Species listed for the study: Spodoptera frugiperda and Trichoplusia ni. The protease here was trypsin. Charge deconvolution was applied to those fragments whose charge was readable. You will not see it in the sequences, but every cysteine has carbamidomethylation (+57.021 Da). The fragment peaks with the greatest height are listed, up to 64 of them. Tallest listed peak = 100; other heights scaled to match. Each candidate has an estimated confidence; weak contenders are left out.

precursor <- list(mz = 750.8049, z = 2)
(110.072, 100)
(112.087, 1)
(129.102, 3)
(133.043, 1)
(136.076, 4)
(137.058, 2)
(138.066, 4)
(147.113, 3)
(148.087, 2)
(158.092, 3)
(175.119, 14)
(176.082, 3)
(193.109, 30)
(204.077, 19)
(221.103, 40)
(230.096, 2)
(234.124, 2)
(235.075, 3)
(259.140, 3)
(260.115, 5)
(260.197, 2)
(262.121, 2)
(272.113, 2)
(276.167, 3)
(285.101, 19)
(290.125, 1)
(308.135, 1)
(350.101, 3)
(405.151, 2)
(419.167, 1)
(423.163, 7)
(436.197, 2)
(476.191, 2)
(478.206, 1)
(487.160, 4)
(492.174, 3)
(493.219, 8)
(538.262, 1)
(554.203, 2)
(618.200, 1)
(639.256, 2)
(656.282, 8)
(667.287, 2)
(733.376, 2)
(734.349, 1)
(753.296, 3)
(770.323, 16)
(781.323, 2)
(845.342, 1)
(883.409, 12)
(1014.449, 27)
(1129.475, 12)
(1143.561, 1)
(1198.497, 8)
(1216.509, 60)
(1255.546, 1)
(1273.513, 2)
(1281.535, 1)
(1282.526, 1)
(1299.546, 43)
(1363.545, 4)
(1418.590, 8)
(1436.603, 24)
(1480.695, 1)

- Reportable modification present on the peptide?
  Affirmative: oxidation on M2.

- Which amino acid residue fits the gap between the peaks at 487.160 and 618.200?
  The spacing comes out at 131.040. That corresponds to methionine (M), residue mass 131.040.

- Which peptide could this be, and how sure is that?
  1) HM[Oxidation]SDMLNYGCTR [very high]

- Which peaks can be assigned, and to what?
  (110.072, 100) immonium H
(112.087, 1) immonium R-NH3
(129.102, 3) ?
(133.043, 1) immonium C(cam)
(136.076, 4) immonium Y
(137.058, 2) ?
(138.066, 4) ?
(147.113, 3) ?
(148.087, 2) ?
(158.092, 3) y1-NH3
(175.119, 14) y1
(176.082, 3) ?
(193.109, 30) ?
(204.077, 19) ?
(221.103, 40) b2-CH4SO
(230.096, 2) ?
(234.124, 2) ?
(235.075, 3) int. M[Oxidation]S
(259.140, 3) y2-NH3
(260.115, 5) ?
(260.197, 2) ?
(262.121, 2) ?
(272.113, 2) ?
(276.167, 3) y2
(285.101, 19) b2
(290.125, 1) ?
(308.135, 1) b3-CH4SO
(350.101, 3) int. M[Oxidation]SD
(405.151, 2) ?
(419.167, 1) y3-NH3
(423.163, 7) b7++
(436.197, 2) y3
(476.191, 2) y4-NH3
(478.206, 1) ?
(487.160, 4) b4
(492.174, 3) ?
(493.219, 8) y4
(538.262, 1) ?
(554.203, 2) b5-CH4SO
(618.200, 1) b5
(639.256, 2) y5-NH3
(656.282, 8) y5
(667.287, 2) b6-CH4SO
(733.376, 2) ?
(734.349, 1) ?
(753.296, 3) y6-NH3
(770.323, 16) y6
(781.323, 2) ?
(845.342, 1) ?
(883.409, 12) y7
(1014.449, 27) y8
(1129.475, 12) y9
(1143.561, 1) ?
(1198.497, 8) y10-H2O
(1216.509, 60) y10
(1255.546, 1) ?
(1273.513, 2) ?
(1281.535, 1) ?
(1282.526, 1) ?
(1299.546, 43) y11-CH4SO
(1363.545, 4) y11
(1418.590, 8) ?
(1436.603, 24) ?
(1480.695, 1) ?

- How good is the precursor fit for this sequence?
  theoretical_mz=750.8051; error=-0.2 ppm.